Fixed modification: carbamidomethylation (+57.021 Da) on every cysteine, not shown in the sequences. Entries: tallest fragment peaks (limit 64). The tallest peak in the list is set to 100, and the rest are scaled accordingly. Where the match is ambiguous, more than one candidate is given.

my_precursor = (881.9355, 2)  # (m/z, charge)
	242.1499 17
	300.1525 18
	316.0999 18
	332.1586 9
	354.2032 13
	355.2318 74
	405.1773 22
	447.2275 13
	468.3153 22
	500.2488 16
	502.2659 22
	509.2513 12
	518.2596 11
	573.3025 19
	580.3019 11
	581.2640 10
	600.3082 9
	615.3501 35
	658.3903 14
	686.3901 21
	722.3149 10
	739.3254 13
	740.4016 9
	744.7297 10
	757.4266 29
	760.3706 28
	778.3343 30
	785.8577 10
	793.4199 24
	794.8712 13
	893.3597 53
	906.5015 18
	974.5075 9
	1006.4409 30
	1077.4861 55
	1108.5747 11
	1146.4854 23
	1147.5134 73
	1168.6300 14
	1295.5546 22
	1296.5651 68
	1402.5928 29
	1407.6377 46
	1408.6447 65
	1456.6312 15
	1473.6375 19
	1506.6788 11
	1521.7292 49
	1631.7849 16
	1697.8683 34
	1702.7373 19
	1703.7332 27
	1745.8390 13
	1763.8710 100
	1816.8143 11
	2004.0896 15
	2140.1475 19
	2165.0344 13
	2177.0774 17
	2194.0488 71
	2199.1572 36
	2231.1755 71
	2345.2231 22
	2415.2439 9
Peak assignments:
ion	m/z
y3 +NWK	447.2275
y6 +ESD	778.3343
y7 +D	893.3597
y8 +L	1006.4409
y9 +A	1077.4861
y11 +M[+15.9949]A	1295.5546
y12 +I	1408.6447
y13 +I	1521.7292
b2 +LQ	242.1499
b3 +I	355.2318
b4 +I	468.3153
b5 +M[+15.9949]	615.3501
b6 +A	686.3901
b7 +A	757.4266
y14-H2O	1631.7849
b7-NH3	740.4016
a6	658.3903
internal-ALD	300.1525
internal-QIIM[+15.9949]	502.2659
Hits:
#1 LQIIM[+15.9949]AALDESDNWK	confident, 99%
PTMs: oxidation on M5
Chemical formula: C77H123N19O26S
Theoretical neutral mass: 1761.8607 Da
Share of listed intensity explained: 36%
Measured neutral mass: 1761.856 Da
Order taken from the database: L1-Q2, E10-D12, N13-K15

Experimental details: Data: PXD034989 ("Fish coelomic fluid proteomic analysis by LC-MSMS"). Digest: trypsin. These spectra were measured on timsTOF Pro.